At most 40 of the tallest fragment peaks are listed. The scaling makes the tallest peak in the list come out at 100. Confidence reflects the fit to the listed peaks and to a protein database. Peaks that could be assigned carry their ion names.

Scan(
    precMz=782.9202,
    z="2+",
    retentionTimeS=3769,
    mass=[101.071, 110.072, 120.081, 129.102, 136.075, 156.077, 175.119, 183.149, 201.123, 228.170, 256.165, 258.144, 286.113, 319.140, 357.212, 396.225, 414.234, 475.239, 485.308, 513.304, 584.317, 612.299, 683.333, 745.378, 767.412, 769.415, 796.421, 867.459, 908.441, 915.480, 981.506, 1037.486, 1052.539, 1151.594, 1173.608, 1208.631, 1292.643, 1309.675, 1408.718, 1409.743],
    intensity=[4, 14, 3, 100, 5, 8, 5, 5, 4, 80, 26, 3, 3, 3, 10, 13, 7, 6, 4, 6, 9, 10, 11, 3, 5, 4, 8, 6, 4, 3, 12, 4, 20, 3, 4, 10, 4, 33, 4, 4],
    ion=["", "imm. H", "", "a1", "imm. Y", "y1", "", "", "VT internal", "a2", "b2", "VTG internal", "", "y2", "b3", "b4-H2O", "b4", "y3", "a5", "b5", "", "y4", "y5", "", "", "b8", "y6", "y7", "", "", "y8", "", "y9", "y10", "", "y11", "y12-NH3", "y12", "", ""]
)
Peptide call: [Carbamidomethyl]-VVTGVANALAHRYH (prob. 70%)

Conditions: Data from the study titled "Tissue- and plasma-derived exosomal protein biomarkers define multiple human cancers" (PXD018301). The study covers Homo sapiens and Mus musculus. Sample conditions: strain: Pan02 (pancreatic cancer cell line); material: exosomes from cell culture supernatant; extract: sequential ultracentrifugation, tryptic digest. For digestion, trypsin was used. Fragmentation = HCD.